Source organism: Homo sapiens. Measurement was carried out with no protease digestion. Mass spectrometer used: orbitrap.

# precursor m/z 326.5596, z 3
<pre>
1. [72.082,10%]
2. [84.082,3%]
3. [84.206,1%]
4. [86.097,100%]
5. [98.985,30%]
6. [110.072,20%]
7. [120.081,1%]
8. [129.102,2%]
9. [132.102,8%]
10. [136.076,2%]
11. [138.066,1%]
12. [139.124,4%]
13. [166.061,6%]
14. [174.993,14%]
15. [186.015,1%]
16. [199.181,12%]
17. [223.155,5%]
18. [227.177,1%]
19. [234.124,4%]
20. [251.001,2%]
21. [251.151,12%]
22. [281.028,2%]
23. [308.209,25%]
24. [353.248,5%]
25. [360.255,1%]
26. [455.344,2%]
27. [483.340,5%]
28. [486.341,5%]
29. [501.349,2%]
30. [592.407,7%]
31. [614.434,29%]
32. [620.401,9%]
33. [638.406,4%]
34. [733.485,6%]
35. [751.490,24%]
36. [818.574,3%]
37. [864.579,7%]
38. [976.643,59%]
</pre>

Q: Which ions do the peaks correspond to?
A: 72.082: immonium V | 84.082: immonium K-NH3 | 86.097: immonium L/I | 110.072: immonium H | 132.102: y1 | 199.181: a2 | 223.155: LH-CO internal | 227.177: b2 | 251.151: LH internal | 483.340: KRVV internal | 486.341: y4 | 614.434: y5 | 751.490: y6 | 864.579: y7

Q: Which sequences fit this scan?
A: LLHKRVVL (confidence 98%)

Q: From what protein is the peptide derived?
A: Probable bifunctional dTTP/UTP pyrophosphatase/methyltransferase protein (ASMTL, O95671), residues 10 to 17.

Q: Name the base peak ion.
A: The annotation at m/z 86.097 is immonium L/I, which stands for the immonium ion of leucine or isoleucine.

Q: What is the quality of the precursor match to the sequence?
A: The m/z calculates to 326.5588, so the error is +2.5 ppm.

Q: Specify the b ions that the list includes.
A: b2.